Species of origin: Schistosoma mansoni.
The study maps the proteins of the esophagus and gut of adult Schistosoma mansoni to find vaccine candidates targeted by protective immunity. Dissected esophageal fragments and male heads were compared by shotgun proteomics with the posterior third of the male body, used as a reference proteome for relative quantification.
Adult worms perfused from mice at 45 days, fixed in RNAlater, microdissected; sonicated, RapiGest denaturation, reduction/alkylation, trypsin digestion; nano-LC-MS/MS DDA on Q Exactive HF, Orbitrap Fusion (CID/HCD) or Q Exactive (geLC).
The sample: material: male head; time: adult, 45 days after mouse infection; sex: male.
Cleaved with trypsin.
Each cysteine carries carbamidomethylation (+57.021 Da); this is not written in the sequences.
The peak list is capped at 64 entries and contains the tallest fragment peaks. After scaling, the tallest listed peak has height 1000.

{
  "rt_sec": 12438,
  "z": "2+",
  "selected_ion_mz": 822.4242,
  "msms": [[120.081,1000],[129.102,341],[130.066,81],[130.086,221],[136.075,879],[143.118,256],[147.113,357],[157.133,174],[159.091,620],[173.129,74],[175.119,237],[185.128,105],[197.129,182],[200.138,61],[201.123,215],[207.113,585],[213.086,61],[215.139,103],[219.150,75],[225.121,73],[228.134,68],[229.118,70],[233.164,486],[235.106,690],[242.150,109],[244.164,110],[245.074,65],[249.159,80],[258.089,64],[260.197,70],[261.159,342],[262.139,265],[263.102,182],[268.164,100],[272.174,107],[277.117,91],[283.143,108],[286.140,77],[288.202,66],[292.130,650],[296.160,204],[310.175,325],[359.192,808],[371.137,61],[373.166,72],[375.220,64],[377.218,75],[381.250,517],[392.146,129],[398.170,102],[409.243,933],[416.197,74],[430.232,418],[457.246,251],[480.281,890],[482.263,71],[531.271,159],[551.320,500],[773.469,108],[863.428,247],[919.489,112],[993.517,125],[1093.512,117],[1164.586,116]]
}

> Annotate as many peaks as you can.
- y1 +K, 147.113
- y2 +D, 262.139
- y3 +P, 359.192
- y4 +A, 430.232
- y5 +T, 531.271
- y8 +ANF, 863.428
- y11 +AMV, 1164.586
- b2 +(pyro)-QL, 225.121
- b3 +A, 296.160
- b4 +I, 409.243
- b5 +A, 480.281
- b6 +A, 551.320
- y1-H2O, 129.102
- y1-NH3, 130.086
- b2-H2O, 207.113
- a2, 197.129
- a3, 268.164
- a4, 381.250
- LA-CO internal, 157.133
- LA internal, 185.128
- PD internal, 213.086
- MVAN internal, 416.197
- immonium F, 120.081

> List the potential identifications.
  (pyro)-QLAIAAMVANFTAPDK, probability 99%